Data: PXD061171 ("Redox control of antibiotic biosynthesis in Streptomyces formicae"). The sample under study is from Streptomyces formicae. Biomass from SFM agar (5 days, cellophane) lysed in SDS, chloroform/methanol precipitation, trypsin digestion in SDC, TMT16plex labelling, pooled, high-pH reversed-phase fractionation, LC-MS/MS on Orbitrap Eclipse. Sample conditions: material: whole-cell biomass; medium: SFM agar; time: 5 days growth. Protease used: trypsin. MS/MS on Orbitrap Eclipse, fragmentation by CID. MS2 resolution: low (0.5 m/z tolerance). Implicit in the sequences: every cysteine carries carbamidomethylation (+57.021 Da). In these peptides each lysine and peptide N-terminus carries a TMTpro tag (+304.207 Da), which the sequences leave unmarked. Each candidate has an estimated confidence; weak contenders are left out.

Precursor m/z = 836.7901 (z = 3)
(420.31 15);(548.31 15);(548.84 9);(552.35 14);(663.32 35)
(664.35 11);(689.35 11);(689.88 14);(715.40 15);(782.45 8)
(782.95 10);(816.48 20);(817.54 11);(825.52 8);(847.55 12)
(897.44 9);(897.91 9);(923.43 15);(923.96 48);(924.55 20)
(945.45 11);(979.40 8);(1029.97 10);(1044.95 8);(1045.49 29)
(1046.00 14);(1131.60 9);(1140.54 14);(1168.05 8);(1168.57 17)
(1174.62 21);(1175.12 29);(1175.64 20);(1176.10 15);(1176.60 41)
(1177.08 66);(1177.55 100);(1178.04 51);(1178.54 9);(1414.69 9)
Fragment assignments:
| m/z | ion |
|---|---|
| 420.31 | b1 |
| 548.31 | b3 |
| 552.35 | y2 |
| 663.32 | b4 |
| 664.35 | b4 M+1 |
| 689.88 | b8^2+ |
| 715.40 | y3 |
| 782.45 | b9^2+ |
| 816.48 | y4 |
| 817.54 | y4 M+1 |
| 897.91 | b11^2+ |
| 923.96 | y10^2+ |
| 945.45 | y5 |
| 979.40 | b12^2+ |
| 1029.97 | b13^2+ |
| 1045.49 | y13^2+ |
| 1131.60 | y6 |
| 1174.62 | b6-H2O |
Shortlist: {"DGADKPANWETYTK": "99%"}
Mods: only the fixed ones
Chemical formula: C94[13C]21H177N21[15N]6O34
Monoisotopic mass: 2507.3478 Da
Precursor error: +0.3 ppm
Share of listed intensity explained: 38%
Bonds covered: 9 of 13
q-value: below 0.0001
Protein: Alkaline phosphatase (KY5_2288c, A0A291Q712)
Location: 472-485
Observed mass: 2507.348 Da
Order taken from the database: G2-A3, K5-N8